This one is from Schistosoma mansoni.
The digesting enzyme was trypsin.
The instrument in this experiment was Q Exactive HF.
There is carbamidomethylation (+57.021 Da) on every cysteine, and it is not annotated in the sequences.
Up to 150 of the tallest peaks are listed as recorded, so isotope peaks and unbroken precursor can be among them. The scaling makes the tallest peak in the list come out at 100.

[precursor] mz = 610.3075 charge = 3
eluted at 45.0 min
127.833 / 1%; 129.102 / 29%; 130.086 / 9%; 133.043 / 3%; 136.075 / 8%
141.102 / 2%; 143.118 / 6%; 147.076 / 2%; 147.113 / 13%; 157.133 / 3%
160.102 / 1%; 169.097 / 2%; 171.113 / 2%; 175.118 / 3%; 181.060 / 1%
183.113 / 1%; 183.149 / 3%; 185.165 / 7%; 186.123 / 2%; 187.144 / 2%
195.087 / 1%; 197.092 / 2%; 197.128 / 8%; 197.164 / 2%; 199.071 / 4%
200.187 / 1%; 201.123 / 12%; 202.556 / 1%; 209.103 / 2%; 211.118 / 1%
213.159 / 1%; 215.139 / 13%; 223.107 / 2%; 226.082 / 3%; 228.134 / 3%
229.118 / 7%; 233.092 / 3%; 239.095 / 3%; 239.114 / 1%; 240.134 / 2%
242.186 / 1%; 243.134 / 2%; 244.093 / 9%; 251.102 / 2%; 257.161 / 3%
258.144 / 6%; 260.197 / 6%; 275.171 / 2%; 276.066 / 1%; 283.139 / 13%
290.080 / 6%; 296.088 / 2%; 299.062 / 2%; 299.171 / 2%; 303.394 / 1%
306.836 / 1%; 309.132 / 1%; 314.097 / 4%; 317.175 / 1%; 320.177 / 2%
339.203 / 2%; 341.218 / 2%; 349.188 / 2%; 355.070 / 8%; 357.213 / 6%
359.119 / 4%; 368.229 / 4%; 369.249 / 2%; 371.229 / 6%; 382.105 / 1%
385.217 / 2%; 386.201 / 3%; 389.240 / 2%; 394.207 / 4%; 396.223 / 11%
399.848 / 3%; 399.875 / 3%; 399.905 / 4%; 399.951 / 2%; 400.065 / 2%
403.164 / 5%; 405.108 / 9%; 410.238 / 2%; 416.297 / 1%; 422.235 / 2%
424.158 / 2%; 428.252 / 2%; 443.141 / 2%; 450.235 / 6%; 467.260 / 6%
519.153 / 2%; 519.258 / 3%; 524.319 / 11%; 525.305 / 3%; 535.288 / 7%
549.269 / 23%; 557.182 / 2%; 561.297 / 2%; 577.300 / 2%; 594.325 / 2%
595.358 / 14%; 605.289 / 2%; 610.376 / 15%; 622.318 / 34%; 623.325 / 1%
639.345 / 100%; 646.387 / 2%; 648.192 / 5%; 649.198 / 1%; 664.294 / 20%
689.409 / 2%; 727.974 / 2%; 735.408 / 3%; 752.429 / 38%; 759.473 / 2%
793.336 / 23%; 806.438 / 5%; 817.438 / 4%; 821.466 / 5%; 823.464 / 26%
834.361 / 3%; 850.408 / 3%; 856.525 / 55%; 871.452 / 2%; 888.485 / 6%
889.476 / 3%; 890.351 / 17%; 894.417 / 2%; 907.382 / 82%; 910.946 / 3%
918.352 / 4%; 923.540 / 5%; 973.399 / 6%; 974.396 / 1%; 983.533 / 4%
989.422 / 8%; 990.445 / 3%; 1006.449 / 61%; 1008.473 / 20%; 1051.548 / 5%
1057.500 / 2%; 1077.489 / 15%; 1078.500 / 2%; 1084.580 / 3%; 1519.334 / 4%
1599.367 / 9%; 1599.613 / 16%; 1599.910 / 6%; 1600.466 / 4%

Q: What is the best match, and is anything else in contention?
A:
  DLKPANIAVNEDCELK - 99%

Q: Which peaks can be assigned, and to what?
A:
ion	m/z
b6	639.35
y7	907.38
y8	1006.45
b7	752.43
b6-17	622.32
y1-18	129.10
b8	823.46
y4	549.27
y6	793.34
y5	664.29
y7-17	890.35
y9	1077.49
internal EL-28	215.14
internal PAN	283.14
y1	147.11
a2	201.12
internal PANI	396.22
internal EDC	405.11
y1-17	130.09
internal NE	244.09
y8-17	989.42
b2	229.12
internal PANIA	467.26
y2	260.20
y3-18	371.23
internal CE	290.08
internal AV-28	143.12
b3	357.21
internal CEL	403.16
b8-17	806.44
internal NED	359.12
b5	525.31
internal NI	228.13
imm(C(cam))	133.04
internal NE-18	226.08
b7-17	735.41
internal EL	243.13
y9 13C	1078.50
y3	389.24
internal AV	171.11
internal ANI	299.17
b6^2+	320.18
internal PA	169.10
internal NEDC	519.15
b3-18	339.20
internal PA-28	141.10
y2-18	242.19
internal DC	276.07
b6-17 13C	623.33

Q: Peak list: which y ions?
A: y1, y2, y3, y4, y5, y6, y7, y8 and y9.

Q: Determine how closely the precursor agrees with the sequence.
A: Taking 610.3085 as the calculated m/z, the error equals -1.6 ppm.

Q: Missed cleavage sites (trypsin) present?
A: Missed cleavages: none.